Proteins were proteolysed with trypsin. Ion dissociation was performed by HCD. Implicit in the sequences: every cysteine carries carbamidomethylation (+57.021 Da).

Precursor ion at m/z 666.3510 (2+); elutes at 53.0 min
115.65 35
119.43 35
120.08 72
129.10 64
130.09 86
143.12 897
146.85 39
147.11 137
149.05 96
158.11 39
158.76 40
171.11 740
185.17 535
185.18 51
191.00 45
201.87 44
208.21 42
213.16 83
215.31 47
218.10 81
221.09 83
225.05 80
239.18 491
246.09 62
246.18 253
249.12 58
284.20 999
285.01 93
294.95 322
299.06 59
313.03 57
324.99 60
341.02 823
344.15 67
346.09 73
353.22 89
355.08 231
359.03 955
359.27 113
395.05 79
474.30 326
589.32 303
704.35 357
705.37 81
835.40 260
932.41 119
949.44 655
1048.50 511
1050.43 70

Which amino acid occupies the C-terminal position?
K (lysine).

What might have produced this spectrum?
GILVNMDDN[+0.9840]IVK
Estimated confidence: 99%
Alternatives: none close

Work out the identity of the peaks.
129.10 [y1-H2O+], 130.09 [y1-NH3+], 143.12 [a2+], 147.11 [y1+], 171.11 [b2+], 185.17 [int LV-CO], 213.16 [int LV], 218.10 [int NM-CO], 246.09 [int NM], 246.18 [y2+], 284.20 [b3+], 344.15 [int DN[+0.9840]I], 346.09 [int DDN[+0.9840]], 359.27 [y3+], 474.30 [y4+], 589.32 [y5+], 704.35 [y6+], 835.40 [y7+], 932.41 [y8-NH3+], 949.44 [y8+], 1048.50 [y9+]

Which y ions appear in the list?
y1, y2, y3, y4, y5, y6, y7, y8 and y9.